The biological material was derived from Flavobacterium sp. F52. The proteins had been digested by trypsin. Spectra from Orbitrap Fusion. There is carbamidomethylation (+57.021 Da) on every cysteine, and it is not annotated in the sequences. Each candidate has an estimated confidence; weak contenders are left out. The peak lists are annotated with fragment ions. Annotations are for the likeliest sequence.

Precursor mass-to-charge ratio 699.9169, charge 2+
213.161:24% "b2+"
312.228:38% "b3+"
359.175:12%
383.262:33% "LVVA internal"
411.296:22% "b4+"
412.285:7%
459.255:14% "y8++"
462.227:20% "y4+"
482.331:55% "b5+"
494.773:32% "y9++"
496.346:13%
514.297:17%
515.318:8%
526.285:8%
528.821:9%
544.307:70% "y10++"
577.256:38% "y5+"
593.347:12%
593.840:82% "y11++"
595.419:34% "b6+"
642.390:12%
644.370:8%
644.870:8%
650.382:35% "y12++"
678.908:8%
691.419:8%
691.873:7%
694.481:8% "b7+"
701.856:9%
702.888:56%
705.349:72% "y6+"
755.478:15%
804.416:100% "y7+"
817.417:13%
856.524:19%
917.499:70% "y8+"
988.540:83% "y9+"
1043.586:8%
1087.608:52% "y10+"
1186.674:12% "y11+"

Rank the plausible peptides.
VLVVALVKDEASR
Assignment confidence: confident

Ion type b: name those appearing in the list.
b2, b3, b4, b5, b6 and b7.